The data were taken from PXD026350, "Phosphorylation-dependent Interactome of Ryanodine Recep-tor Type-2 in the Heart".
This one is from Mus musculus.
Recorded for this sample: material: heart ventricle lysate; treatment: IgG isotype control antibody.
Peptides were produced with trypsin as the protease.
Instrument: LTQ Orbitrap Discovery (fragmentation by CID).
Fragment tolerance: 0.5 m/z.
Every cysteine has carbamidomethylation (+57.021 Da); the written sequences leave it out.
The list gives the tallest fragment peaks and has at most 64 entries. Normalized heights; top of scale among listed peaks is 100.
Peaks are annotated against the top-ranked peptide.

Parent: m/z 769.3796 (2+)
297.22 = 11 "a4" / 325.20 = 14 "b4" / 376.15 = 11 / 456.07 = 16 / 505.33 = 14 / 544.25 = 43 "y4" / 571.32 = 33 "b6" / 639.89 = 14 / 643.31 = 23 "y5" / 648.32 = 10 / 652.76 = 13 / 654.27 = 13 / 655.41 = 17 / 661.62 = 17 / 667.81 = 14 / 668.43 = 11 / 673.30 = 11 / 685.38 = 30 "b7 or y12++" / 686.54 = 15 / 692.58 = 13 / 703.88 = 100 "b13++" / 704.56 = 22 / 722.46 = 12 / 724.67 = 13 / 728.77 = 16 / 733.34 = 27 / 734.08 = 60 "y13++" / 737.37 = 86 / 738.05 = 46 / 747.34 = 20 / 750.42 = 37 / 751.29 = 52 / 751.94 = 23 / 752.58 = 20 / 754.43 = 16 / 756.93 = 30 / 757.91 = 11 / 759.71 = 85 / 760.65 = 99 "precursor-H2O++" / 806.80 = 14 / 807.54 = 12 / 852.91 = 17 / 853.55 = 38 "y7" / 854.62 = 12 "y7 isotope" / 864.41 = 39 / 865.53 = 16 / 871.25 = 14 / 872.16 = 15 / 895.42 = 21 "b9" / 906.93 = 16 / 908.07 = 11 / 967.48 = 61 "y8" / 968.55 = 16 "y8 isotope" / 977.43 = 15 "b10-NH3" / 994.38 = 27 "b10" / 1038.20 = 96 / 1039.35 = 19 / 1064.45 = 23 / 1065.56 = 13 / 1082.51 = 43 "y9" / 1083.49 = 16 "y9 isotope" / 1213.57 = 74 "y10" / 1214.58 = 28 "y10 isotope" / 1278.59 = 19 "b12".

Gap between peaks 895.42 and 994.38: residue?
gap=98.96; residue=valine (V); residue mass=99.07

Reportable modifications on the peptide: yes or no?
Yes, report oxidation on M11.

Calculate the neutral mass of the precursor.
The calculation (m/z − 1.00728) × 2 returns 1536.745 Da.

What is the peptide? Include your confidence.
APGVMDNPLVM(+15.99)HQL
Estimated probability: 0.98